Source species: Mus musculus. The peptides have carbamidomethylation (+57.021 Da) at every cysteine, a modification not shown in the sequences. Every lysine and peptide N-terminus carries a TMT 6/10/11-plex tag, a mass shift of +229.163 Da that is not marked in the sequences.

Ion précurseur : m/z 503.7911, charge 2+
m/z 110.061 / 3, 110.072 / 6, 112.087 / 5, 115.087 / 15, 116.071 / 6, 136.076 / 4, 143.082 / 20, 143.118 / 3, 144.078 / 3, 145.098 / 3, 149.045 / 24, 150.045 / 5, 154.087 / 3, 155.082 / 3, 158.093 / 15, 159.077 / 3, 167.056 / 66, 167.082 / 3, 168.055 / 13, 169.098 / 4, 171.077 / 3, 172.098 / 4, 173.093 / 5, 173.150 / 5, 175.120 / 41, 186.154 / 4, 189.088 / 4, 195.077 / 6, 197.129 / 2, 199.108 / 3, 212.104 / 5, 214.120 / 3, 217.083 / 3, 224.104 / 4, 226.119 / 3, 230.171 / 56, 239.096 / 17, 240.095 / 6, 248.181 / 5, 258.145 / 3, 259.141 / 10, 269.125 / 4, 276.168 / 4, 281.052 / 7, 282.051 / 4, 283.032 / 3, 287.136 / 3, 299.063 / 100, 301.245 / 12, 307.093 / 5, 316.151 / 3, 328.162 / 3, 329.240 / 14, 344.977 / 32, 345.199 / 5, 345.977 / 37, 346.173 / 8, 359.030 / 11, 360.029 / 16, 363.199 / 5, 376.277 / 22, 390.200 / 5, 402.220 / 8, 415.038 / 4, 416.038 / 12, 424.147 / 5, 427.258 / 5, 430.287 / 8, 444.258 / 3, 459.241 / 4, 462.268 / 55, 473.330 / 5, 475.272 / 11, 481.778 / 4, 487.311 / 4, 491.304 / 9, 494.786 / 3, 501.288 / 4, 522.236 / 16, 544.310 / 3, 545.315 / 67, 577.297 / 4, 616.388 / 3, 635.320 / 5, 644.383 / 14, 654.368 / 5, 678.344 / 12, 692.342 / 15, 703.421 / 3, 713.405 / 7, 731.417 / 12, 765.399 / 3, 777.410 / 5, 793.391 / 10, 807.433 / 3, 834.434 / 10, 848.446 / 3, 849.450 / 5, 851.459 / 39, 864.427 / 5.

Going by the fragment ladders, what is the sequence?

With a charge of 2+, the precursor at m/z 503.7911 amounts to 1005.568 Da as a neutral molecule.

y ladder from the C-terminus, baseline water + proton = 19.018:
y1 175.120: +156.102 = R
y2 276.168: +101.048 = T
y3 363.199: +87.031 = S
y4 462.268: +99.069 = V
y5 577.297: +115.029 = a gap consistent with D
y6 678.344: +101.047 = T
Spacing between the final y ion and MH+: 328.23 = V with the terminal +229.16

Start at 1.007 (a proton) and follow the b series from the N-terminus:
b1 329.240: +328.233 = V with the terminal +229.16
b2 430.287: +101.047 = T
b3 545.315: +115.028 = a gap consistent with D
b4 644.383: +99.068 = V
b5 731.417: +87.034 = S
MH+ less water exceeds the last b ion by 257.15, corresponding to possibly R + T (order not shown)

Together the steps give VT<115.028>VSTR, with each open stretch written as its mass.

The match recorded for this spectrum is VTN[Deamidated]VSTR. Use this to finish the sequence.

N[Deamidated] accounts for the 115.028 gap (calc. 115.027).
Its calculated mass is 1005.566 Da, and the precursor gives 1005.568.

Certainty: high
What each peak is: 112.09 (imm(R-NH3)) | 158.09 (y1-NH3) | 175.12 (y1) | 230.17 (intact tag) | 259.14 (y2-NH3) | 276.17 (y2) | 301.25 (a1) | 316.15 (int TN[Deamidated]V) | 329.24 (b1) | 346.17 (y3-NH3) | 363.20 (y3) | 430.29 (b2) | 444.26 (y4-H2O) | 462.27 (y4) | 494.79 (precursor-H2O(2+)) | 545.32 (b3) | 577.30 (y5) | 616.39 (a4) | 644.38 (b4) | 678.34 (y6) | 703.42 (a5) | 713.41 (b5-H2O) | 731.42 (b5)